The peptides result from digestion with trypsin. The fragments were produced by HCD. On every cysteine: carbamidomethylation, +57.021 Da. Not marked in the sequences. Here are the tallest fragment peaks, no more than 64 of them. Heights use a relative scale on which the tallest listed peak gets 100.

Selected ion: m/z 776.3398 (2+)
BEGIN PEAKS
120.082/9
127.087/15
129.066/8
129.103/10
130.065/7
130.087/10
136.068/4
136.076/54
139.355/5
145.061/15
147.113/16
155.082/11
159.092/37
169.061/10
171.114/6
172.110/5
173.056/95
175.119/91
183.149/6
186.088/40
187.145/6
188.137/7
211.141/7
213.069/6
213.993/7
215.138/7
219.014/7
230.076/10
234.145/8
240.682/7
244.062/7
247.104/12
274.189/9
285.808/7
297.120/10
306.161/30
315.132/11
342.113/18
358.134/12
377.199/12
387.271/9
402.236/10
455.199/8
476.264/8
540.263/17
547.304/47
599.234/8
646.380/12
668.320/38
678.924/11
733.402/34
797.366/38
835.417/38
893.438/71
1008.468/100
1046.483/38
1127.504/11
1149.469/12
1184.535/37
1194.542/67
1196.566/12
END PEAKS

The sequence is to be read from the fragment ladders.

Charge 2+ and m/z 776.3398 put the neutral mass of the precursor at 1550.665 Da.

y fragments, read from the C-terminus, starting with one water and one proton (19.018):
y1 175.119: +156.101 = R
y2 274.189: +99.070 = V
y3 387.271: +113.082 = L/I
y4 547.304: +160.033 = C(+57.02)
y5 646.380: +99.076 = V
y6 733.402: +87.022 = S
y7 893.438: +160.036 = C(+57.02)
y8 1008.468: +115.030 = D
y9 1194.542: +186.074 = W
What is left from the last y ion to MH+: 357.13 = a gap, not read here

Reading from the N-terminal end, the b series starts at a proton (1.007):
b? 173.056: +172.049 = perhaps D + G (order unknown)
b? 230.076: +57.020 = G
b? 358.134: +128.058 = Q

That gives [172.049]GQWDCSVCLVR; these steps do not settle the rest. Leu and Ile weigh the same, so both are written L.

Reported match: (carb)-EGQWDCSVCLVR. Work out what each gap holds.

(carb)-E weighs 172.048, for the gap of 172.049.
The peptide's calculated mass is 1550.661 Da.

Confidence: 99%
Peak annotations: 175.119 = y1 | 274.189 = y2 | 387.271 = y3 | 547.304 = y4 | 646.380 = y5 | 733.402 = y6 | 893.438 = y7 | 1008.468 = y8 | 1194.542 = y9 | 173.056 = b1 | 230.076 = b2 | 358.134 = b3 | 145.061 = a1 | 186.088 = internal GQ | 159.092 = immonium W